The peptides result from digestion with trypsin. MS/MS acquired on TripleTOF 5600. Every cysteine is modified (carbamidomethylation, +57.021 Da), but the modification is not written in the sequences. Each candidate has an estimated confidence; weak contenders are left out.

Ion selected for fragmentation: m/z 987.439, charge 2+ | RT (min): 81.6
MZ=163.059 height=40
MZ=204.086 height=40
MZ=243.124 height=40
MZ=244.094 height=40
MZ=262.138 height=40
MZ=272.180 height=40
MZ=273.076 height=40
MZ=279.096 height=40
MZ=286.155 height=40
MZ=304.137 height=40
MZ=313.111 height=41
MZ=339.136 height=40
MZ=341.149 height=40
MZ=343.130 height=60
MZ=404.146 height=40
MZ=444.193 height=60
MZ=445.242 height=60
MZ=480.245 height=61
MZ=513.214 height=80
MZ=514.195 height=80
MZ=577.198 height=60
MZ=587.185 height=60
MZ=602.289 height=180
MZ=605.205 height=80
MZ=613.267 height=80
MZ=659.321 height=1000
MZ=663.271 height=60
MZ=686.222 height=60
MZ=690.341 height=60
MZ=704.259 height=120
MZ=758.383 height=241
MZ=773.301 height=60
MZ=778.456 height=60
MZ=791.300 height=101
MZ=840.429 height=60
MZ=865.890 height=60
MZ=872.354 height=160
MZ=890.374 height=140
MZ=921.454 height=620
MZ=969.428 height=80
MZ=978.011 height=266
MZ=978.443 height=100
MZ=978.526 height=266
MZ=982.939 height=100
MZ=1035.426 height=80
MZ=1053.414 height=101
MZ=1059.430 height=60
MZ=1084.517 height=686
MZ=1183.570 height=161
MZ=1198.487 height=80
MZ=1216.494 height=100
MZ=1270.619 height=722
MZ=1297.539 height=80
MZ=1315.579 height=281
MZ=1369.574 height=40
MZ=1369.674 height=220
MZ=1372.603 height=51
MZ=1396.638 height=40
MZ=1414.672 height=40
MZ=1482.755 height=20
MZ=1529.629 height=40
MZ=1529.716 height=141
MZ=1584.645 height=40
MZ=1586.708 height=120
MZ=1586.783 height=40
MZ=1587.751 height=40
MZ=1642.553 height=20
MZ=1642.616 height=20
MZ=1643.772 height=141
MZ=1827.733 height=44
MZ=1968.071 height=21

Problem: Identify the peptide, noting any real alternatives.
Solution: DGASGGCVSVYYVGPDGWK
Confidence: 99%

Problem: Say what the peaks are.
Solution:
659.321	y6
1270.619	y11
1084.517	y9
921.454	y8
1315.579	b13
758.383	y7
1369.674	y12
602.289	y5
1183.570	y10
872.354	b10-H2O
1529.716	y13
1643.772	y15
890.374	b10
704.259	b8
1586.708	y14
791.300	b9
1053.414	b11
978.443	parent-H2O(2+)
1216.494	b12
605.205	b7
1035.426	b11-H2O
1198.487	b12-H2O
1297.539	b13-H2O
587.185	b7-H2O
773.301	b9-H2O
865.890	y16(2+)
1372.603	b14
1827.733	b18
313.111	b4-H2O
244.094	b3
1584.645	b16